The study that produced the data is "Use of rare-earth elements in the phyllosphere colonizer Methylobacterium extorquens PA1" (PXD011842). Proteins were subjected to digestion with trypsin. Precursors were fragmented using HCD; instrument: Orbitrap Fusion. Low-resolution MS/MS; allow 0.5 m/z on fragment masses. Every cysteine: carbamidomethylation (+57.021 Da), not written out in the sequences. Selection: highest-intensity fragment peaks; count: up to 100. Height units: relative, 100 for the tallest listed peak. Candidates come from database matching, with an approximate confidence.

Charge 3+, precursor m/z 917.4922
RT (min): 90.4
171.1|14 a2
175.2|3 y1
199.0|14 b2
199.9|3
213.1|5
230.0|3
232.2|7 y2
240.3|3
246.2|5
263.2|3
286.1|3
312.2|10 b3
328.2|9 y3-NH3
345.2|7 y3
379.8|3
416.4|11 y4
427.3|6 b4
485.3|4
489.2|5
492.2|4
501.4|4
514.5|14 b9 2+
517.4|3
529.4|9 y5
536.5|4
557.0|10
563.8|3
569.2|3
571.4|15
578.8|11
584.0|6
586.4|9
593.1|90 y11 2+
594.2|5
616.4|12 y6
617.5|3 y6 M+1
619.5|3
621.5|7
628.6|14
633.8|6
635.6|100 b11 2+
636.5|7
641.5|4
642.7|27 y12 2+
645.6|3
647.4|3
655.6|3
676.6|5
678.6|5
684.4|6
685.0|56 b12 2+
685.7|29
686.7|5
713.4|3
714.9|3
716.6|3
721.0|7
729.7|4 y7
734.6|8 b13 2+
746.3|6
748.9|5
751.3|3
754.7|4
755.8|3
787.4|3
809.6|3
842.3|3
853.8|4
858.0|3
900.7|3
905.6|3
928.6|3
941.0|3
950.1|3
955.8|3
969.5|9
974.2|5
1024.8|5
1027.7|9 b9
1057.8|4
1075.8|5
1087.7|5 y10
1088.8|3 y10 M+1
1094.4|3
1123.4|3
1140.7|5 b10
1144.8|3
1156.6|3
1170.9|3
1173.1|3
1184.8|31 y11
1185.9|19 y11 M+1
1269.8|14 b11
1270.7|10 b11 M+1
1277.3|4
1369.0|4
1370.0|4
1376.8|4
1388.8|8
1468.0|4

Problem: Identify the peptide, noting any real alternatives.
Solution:
#1 VVLDEEADRIEVVVPDDQLSLAIGR - very high